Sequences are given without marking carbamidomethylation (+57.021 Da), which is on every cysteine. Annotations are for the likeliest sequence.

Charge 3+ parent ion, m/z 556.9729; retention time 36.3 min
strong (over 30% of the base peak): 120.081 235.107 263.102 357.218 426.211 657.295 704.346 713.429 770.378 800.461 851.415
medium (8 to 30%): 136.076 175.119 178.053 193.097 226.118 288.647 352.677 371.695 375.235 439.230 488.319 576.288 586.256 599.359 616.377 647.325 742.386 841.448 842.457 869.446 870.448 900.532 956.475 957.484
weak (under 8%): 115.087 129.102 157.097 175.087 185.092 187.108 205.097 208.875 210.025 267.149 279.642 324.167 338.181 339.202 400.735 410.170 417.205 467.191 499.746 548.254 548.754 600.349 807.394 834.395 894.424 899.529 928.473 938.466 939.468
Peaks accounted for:
175.119 y1
375.235 y3
488.319 y4
616.377 y5
713.429 y6
357.218 y6++
800.461 y7
400.735 y7++
899.529 y8
586.256 b6
657.295 b7
770.378 b8
869.446 b9
956.475 b10
938.466 b10-H2O
115.087 a2
742.386 a8
841.448 a9
339.202 internal PQI
939.468 b10-H2O 13C
Top hit: AADRGDALVSPQITVR (confidence 0.99)
Monoisotopic mass: 1667.8955 Da | Precursor error: +0.8 ppm | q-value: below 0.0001 | Protein: Two-component system response regulator (RAM_47550, A0A9R0PAD9) | Measured neutral mass: 1667.897 Da
Probable co-eluting peptide: DFFGAHTYR (2+), giving b2 263.102, y2 338.181, b3 410.170, y3 439.230, b4 467.191, y4 576.288, y5 647.325, y6 704.346, y7 851.415

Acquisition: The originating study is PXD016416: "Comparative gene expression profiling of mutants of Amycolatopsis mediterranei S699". Sample organism: Amycolatopsis mediterranei S699. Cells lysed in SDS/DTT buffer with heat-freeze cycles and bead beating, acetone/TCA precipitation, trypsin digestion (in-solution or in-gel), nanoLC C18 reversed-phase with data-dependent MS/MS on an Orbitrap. Cleavage enzyme: trypsin. MS/MS acquired on Q Exactive.